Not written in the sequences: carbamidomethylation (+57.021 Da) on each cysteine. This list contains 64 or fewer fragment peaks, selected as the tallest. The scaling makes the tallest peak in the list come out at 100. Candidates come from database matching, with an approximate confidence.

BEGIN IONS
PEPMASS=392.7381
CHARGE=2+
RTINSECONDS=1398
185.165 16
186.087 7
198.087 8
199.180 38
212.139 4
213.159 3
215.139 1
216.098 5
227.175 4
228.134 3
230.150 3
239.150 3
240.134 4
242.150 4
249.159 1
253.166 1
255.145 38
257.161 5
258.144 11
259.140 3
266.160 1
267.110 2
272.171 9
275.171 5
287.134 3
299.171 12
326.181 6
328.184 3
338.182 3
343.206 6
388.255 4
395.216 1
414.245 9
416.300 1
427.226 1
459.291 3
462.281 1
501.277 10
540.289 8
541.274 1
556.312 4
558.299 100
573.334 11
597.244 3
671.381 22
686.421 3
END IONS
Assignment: LLGSAAPR
Confidence: very high
PTMs: none
Chemical formula: C34H61N11O10
Monoisotopic mass: 783.4603 Da
Mass error: +1.7 ppm
Explained intensity: 71%
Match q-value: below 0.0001
Protein: Uncharacterized protein (LMXM_30_0980, E9B1P5)
Location: 31-38
Measured neutral mass: 783.462 Da
Order not fixed by the main ion series: P7-R8
What each peak is:
272.171	y2
343.206	y3
414.245	y4
501.277	y5
558.299	y6
671.381	y7
227.175	b2
255.145	y2-NH3
326.181	y3-NH3
540.289	y6-H2O
541.274	y6-NH3
199.180	a2
198.087	GSA-H2O internal
216.098	GSA internal
240.134	AAP internal
258.144	LGS internal
287.134	GSAA internal

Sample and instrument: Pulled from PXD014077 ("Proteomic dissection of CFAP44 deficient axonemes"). The sample under study is from Leishmania mexicana MHOM/GT/2001/U1103. Promastigotes extracted with 1% octylglucoside, then 1M NaCl; flagellar skeletons purified by sucrose gradient centrifugation; FASP tryptic digestion; LC-MS/MS on Q Exactive; label-free quantitation (SINQ). The sample: strain: MHOM/GT/2001/U1103 Cas9 T7; material: flagellar skeletons (axonemes) of promastigotes; genotype: parental (Cas9 T7); extract: detergent- and salt-insoluble flagellar skeleton fraction. The sample was digested using trypsin. The fragmentation method was HCD, and the measurements were made on Q Exactive.